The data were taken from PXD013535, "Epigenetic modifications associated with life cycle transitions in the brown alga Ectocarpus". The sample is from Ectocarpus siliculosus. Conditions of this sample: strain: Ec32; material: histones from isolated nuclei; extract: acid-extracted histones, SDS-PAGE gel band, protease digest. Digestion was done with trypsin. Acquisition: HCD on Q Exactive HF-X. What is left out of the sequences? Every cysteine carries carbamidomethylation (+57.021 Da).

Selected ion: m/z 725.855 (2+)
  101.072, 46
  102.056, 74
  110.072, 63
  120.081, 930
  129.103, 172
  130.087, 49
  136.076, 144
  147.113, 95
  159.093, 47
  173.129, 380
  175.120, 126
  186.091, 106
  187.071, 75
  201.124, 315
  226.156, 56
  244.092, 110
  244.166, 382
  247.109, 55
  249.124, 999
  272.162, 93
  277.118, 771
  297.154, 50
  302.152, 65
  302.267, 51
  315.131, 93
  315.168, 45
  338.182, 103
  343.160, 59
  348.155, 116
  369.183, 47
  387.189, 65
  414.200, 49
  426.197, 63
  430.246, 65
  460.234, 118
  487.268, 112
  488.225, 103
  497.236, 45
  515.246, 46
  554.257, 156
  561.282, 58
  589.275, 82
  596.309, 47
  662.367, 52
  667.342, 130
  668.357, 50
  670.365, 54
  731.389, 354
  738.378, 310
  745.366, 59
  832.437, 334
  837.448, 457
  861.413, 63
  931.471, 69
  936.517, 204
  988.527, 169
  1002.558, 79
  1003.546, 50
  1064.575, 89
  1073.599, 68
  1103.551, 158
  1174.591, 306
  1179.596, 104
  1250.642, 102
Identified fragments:
147.11,y1 +K
244.17,y2 +P
430.25,y3 +W
487.27,y4 +G
731.39,y6 +PF
832.44,y7 +T
988.53,y9 +GV
1103.55,y10 +D
1174.59,y11 +A
277.12,b2 +FE
348.16,b3 +A
129.10,y1-18
130.09,y1-17
226.16,y2-18
249.12,a2
173.13,int(VT-28)
187.07,int(AD)
201.12,int(VT)
244.09,int(ADG)
302.15,int(PFG)
343.16,int(ADGV)
102.06,imm. E
120.08,imm. F
159.09,imm. W
Sequences that fit:
1) FEADGVTPFGWPK: 0.99
Molecular formula: C70H95N15O19; Calculated monoisotopic mass: 1449.6929 Da; Measured neutral mass: 1449.695 Da; Termini: one end was not made by the enzyme